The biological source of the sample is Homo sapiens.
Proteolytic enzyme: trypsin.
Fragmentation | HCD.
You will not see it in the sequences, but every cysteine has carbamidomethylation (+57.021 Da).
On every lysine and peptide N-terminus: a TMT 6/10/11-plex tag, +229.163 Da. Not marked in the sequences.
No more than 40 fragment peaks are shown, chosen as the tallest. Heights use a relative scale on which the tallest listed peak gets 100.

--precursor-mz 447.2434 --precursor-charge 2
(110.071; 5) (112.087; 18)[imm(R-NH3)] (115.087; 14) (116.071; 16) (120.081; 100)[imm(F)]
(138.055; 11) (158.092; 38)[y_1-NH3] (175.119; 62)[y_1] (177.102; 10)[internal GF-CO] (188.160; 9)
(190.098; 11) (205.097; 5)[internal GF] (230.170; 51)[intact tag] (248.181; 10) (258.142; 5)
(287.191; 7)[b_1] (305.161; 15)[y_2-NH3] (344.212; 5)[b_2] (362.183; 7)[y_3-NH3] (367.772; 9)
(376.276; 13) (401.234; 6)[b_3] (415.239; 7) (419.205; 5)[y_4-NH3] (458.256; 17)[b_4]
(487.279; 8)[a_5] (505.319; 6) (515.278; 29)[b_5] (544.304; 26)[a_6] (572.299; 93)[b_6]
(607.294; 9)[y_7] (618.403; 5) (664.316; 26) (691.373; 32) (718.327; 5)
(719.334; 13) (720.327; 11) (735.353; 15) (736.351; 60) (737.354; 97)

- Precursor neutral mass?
  Neutral mass: 892.472 Da; formula: (m/z − 1.00728) × 2.

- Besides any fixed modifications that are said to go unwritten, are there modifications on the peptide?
  No modifications to list.

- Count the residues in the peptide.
  8 residues.

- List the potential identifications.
  GGGGGGFR
Reliability: 0.99
Alternative assignments: none

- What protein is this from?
  H/ACA ribonucleoprotein complex subunit 1 (GAR1, Q9NY12), residues 198 to 205 (shared; other genes: 1).

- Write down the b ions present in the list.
  b1, b2, b3, b4, b5 and b6.